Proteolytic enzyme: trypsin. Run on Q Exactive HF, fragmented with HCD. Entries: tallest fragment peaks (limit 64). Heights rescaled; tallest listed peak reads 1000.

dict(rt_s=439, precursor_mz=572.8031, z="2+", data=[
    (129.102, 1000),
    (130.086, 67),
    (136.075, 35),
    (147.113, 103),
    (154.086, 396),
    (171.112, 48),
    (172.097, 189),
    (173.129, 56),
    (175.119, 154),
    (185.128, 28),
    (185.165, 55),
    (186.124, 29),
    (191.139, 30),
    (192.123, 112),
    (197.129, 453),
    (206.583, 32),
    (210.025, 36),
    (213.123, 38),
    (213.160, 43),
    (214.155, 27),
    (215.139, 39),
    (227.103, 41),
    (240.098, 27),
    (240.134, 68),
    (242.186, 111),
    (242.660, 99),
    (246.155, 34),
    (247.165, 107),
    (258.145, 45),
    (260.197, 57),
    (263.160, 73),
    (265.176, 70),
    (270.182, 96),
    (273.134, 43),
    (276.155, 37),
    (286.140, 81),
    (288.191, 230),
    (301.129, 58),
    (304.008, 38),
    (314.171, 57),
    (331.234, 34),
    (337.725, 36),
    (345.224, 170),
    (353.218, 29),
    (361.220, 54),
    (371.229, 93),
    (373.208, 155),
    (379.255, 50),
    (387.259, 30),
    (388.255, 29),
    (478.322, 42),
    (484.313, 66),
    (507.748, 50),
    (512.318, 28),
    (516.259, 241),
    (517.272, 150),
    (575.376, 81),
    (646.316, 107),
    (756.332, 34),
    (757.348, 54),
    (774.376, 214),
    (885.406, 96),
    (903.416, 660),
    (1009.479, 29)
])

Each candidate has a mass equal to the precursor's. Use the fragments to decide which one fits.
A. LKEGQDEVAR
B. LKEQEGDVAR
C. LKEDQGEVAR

B (LKEQEGDVAR). A count of matched b and y ions gives 8 for A, 10 for B and 8 for C.

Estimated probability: 99%
Marked peaks:
175.119 → y1+
242.186 → b2+
246.155 → y2+
286.140 → internal-DVA
345.224 → y3+
353.218 → b3-H2O+
371.229 → b3+
507.748 → y9-NH3++
516.259 → y9++
517.272 → y5+
646.316 → y6+
757.348 → y7-NH3+
774.376 → y7+
885.406 → y8-H2O+
903.416 → y8+